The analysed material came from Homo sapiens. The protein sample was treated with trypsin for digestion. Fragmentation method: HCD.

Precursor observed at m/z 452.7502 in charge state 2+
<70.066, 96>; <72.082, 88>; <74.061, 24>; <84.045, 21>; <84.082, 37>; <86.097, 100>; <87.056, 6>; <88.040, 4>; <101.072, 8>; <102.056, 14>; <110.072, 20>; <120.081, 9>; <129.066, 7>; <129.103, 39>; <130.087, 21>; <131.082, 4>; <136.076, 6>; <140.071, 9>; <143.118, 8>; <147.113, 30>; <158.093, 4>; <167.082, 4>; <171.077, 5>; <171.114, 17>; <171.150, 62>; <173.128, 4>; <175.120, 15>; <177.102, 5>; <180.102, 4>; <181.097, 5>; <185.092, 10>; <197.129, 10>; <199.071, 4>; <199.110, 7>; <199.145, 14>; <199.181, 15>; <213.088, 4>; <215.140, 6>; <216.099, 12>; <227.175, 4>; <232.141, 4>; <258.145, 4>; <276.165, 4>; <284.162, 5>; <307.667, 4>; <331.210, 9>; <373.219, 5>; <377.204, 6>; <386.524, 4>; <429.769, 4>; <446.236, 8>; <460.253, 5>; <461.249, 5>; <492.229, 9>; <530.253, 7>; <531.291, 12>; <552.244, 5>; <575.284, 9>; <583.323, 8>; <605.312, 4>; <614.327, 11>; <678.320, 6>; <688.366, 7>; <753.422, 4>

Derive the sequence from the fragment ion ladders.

Neutral precursor mass: 903.486 Da, from m/z 452.7502 at charge 2+.

With water plus a proton (19.018) as the starting point, the y ladder from the C-terminus reads:
y1 175.120: +156.102 = R
y2 276.165: +101.045 = T
y3 373.219: +97.054 = P
y4 460.253: +87.034 = S
y5 531.291: +71.038 = A
y6 678.320: +147.029 = M(+15.99)
From the last y ion up to MH+: 226.17 = a gap consistent with L/I + L/I

Combined: {226.17}M(+15.99)ASPTR. These steps give only the mass of each gap.

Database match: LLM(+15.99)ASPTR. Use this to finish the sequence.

226.17 Da is LL, whose residues add up to 226.168.
Total: 903.485 Da calculated, 903.486 Da from the precursor.

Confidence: 99%
Identified fragments:
m/z 70.066: immonium P
m/z 74.061: immonium T
m/z 86.097: immonium L/I
m/z 158.093: y1-17
m/z 175.120: y1
m/z 199.181: a2
m/z 227.175: b2
m/z 276.165: y2
m/z 373.219: y3
m/z 460.253: y4
m/z 531.291: y5
m/z 614.327: y6-64
m/z 678.320: y6